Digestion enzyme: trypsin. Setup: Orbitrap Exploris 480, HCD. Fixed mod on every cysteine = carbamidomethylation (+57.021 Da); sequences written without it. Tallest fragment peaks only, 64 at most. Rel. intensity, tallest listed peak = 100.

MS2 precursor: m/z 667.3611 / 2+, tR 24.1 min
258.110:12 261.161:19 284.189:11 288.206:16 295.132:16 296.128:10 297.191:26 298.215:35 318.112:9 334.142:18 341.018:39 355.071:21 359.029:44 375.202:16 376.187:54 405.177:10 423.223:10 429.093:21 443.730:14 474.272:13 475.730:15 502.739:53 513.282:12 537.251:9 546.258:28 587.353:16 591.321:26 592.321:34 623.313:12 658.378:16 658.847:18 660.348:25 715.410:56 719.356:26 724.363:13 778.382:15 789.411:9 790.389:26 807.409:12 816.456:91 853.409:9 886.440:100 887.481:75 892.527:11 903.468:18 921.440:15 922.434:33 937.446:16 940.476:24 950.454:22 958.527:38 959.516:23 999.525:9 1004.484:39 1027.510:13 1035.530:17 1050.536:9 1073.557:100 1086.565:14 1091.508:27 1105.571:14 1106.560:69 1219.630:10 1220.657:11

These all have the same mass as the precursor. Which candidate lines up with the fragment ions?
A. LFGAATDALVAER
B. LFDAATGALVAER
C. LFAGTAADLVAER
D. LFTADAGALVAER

B, namely LFDAATGALVAER. Matched b and y ions stand at 7 for A, 12 for B, 6 for C and 8 for D.

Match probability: 99%
Matched peaks: 258.110 = int(DAA) | 261.161 = b2 | 334.142 = int(FDA) | 375.202 = y3 | 376.187 = b3 | 405.177 = int(FDAA) | 474.272 = y4 | 587.353 = y5 | 658.378 = y6 | 658.847 = prec-NH3^2 | 715.410 = y7 | 816.456 = y8 | 887.481 = y9 | 958.527 = y10 | 959.516 = b10 | 1073.557 = y11
Apparently also in the isolation window: M[+15.9949]TSLPEFPSPGR [z=2] - 513.282 = y5 | 546.258 = b5 | 660.348 = y6 | 886.440 = y8 | 999.525 = y9 | 1086.565 = y10